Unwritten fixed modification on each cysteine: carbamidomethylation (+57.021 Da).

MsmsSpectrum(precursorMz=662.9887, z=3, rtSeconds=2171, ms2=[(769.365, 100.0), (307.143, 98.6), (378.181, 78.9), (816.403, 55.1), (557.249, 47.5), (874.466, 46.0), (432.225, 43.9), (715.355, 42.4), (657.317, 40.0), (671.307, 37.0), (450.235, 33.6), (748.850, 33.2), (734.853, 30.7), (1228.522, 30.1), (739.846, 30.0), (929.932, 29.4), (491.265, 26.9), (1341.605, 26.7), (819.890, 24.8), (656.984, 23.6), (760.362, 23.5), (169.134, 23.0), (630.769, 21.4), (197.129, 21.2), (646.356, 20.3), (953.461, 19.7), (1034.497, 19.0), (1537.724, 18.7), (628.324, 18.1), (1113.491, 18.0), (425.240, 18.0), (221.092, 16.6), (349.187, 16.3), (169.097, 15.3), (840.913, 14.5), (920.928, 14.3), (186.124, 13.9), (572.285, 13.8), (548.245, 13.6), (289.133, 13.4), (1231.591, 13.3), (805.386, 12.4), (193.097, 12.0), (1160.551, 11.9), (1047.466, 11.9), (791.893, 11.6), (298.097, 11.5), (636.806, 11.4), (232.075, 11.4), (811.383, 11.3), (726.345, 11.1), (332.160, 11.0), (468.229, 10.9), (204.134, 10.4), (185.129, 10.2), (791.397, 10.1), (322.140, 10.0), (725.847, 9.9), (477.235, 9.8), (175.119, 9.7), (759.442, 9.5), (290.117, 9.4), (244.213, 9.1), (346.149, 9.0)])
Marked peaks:
307.143: y(2)
378.181: y(3)
491.265: y(4)
628.324: y(5)
715.355: y(6)
816.403: y(7)
953.461: y(8)
477.235: y(8)(2+)
1113.491: y(9)
557.249: y(9)(2+)
1228.522: y(10)
1341.605: y(11)
671.307: y(11)(2+)
1537.724: y(13)
769.365: y(13)(2+)
819.890: y(14)(2+)
929.932: y(16)(2+)
186.124: b(2)
349.187: b(3)
450.235: b(4)
646.356: b(6)
759.442: b(7)
874.466: b(8)
1034.497: b(9)
636.806: b(11)(2+)
748.850: b(13)(2+)
805.386: b(14)(2+)
840.913: b(15)(2+)
920.928: b(16)(2+)
289.133: y(2)-18
290.117: y(2)-17
468.229: y(8)-18(2+)
548.245: y(9)-18(2+)
760.362: y(13)-18(2+)
811.383: y(14)-17(2+)
169.097: b(2)-17
332.160: b(3)-17
432.225: b(4)-18
739.846: b(13)-18(2+)
656.984: p-18(3+)
657.317: p-17(3+)
169.134: int. PV-28
185.129: int. IA
193.097: int. GY-28
197.129: int. PV
221.092: int. GY
232.075: int. AC
298.097: int. CH
322.140: int. GYT
425.240: int. PVLD
Sequence: KGYTPVLDCHTSHIACK 99%
Mods: only the fixed ones; Calculated monoisotopic mass: 1985.9452 Da; Mass error: -0.4 ppm; Intensity explained: 88%; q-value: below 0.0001; Order not shown by the fragments: P5-V6

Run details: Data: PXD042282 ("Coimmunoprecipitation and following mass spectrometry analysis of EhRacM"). Derived from Entamoeba histolytica HM-1:IMSS. Sample conditions: strain: HM-1:IMSS; material: trophozoites; genotype: empty vector (pEhEx-HA mock); treatment: DSP crosslinking; medium: BIS medium; extract: anti-HA co-immunoprecipitation eluate. enzyme=trypsin. Instrument | Orbitrap Fusion Lumos.